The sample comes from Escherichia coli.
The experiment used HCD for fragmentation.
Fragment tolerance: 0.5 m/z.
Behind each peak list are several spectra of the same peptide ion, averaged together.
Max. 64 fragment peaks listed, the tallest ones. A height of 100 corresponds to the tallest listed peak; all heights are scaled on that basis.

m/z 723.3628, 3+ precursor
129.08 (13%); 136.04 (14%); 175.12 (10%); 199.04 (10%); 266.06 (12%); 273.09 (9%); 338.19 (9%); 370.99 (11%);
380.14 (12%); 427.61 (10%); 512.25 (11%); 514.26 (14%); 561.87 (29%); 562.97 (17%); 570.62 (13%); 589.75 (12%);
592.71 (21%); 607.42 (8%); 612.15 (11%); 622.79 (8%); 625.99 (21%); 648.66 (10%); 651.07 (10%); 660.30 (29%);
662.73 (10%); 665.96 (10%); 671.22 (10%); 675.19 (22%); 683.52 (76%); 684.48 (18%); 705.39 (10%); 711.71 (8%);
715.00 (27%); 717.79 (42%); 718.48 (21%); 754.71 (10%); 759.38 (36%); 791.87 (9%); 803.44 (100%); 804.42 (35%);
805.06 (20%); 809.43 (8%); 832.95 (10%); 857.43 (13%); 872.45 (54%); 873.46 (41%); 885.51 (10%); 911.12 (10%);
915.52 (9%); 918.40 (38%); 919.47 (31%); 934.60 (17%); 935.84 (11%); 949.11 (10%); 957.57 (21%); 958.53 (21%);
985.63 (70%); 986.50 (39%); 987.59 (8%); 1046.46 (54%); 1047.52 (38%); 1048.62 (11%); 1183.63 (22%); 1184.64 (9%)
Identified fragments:
  175.12 y1 +R
  803.44 y7
  918.40 y8 +D
  1046.46 y9 +Q
  1183.63 y10 +H
  705.39 y12²⁺ +II
  273.09 b5²⁺
  660.30 b6 +D
  759.38 b7 +V
  380.14 b7²⁺
  872.45 b8 +I
  985.63 b9 +I
  561.87 b10²⁺ +H
  625.99 b11²⁺ +Q
  683.52 b12²⁺ +D
  949.11 b17²⁺
  129.08 a1
  804.42 y7 isotope
  986.50 b9 isotope
  1047.52 y9 isotope
  1184.64 y10 isotope
Peptide call: RFPGSDVIIHQDPC(+45.99)SVVPR (confidence 0.99)
PTMs: methylthio (MMTS) blocking on C14
Calculated mass: 2167.0667 Da
Explained intensity: 53%
Bond coverage: 10 of 18
Protein match: Cation-efflux pump FieF (fieF, P69380)
Location: 274-292
Taxon: Escherichia coli
Stretches of unproven order: R1-S5, P13-V17